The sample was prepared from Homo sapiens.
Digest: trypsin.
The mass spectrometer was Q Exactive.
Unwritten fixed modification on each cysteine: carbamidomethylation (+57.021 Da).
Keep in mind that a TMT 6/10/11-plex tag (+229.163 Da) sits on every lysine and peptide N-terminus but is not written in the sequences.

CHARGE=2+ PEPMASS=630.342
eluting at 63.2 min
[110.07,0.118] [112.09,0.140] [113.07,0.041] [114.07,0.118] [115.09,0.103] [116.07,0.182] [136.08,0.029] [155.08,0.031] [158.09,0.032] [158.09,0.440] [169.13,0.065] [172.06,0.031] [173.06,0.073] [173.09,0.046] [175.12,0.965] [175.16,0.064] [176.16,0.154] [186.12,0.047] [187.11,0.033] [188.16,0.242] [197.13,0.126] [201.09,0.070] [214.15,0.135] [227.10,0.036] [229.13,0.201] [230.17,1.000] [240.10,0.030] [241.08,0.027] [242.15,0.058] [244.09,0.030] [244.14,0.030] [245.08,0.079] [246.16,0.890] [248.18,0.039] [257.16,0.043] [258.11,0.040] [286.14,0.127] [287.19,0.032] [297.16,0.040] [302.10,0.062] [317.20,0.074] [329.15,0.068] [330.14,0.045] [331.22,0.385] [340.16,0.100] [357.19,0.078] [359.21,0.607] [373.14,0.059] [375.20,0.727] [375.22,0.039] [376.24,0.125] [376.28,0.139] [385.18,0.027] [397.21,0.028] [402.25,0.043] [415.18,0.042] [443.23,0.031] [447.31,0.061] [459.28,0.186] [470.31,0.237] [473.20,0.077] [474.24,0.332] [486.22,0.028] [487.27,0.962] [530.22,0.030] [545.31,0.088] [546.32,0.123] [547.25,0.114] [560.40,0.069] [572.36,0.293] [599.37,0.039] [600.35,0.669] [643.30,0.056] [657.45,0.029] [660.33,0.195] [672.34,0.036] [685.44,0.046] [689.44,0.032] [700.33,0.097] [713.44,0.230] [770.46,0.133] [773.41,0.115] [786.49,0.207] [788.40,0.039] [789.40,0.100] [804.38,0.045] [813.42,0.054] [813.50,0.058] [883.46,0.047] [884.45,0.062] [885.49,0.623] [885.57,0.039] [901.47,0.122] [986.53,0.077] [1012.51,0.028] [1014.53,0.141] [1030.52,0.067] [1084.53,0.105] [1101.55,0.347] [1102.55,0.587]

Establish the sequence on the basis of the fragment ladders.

Precursor: m/z 630.342; charge: 2+; neutral mass: 1258.669 Da.

In the y series, reading runs from the C-terminus and begins at water plus a proton (19.018):
y1 175.12: +156.10 = R
y2 246.16: +71.04 = A
y3 375.20: +129.04 = E
y5 547.25: +172.05 = tentatively D + G, order unknown
y6 660.33: +113.08 = L/I
y7 773.41: +113.08 = L/I
y8 901.47: +128.06 = Q
What remains between the final y ion and the whole peptide (MH+)? 358.21 = E with the terminal +229.16

b ladder (N-terminus first), start = proton (1.007):
b1 359.21: +358.20 = E with the terminal +229.16
b2 487.27: +128.06 = Q
b3 600.35: +113.08 = L/I
b4 713.44: +113.09 = L/I
b5 770.46: +57.02 = G
b6 885.49: +115.03 = D
b7 1014.53: +129.04 = E
What is left from the last b ion to MH+ less water: 227.14 = tentatively A + R, or L/I + N, or Q + V, order unknown

So the match is EQILGDEAR, and its mass works out to 1258.672 Da. These steps cannot tell L from I.

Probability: 99%
Matched peaks: 112.09: Imm-R-NH3; 158.09: y1-NH3; 173.06: internal GD; 173.09: internal EA-CO; 175.12: y1; 201.09: internal EA; 214.15: internal QI-CO; 229.13: y2-NH3; 230.17: whole tag; 242.15: internal QI; 245.08: internal DE; 246.16: y2; 286.14: internal LGD; 302.10: internal GDE; 331.22: a1; 357.19: y3-H2O; 359.21: b1; 373.14: internal GDEA; 375.20: y3; 415.18: internal LGDE; 459.28: a2; 473.20: y4-NH3; 487.27: b2; 530.22: y5-NH3; 547.25: y5; 572.36: a3; 600.35: b3; 643.30: y6-NH3; 660.33: y6; 685.44: a4; 713.44: b4; 770.46: b5; 773.41: y7; 883.46: y8-H2O; 884.45: y8-NH3; 885.49: b6; 901.47: y8; 986.53: a7; 1014.53: b7